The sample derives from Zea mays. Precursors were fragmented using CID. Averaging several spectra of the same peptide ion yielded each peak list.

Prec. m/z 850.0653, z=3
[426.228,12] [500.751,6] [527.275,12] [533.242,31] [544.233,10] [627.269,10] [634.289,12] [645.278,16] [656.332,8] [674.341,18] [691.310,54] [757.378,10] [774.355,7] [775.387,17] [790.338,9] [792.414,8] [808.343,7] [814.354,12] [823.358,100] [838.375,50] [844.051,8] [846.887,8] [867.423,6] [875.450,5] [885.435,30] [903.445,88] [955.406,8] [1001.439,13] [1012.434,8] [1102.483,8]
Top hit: PSQITFTQPPYGETYFGTPTC(+57.02)R
Probability correct: 0.99
PTMs: carbamidomethylation on C21
Calculated monoisotopic mass: 2547.1740 Da
Bond coverage: 11 of 21
Fragment matches: b4 426.228, b5 527.275, y4 533.242, int(PPYGE) 544.233, y5 634.289, int(PPYGET) 645.278, b6-H2O 656.332, b6 674.341, y6 691.310, b7-H2O 757.378, b7 775.387, y14-H2O++ 814.354, y14++ 823.358, y7 838.375, parent-H2O+++ 844.051, a8 875.450, b8-H2O 885.435, b8 903.445, y8 1001.439, y9 1102.483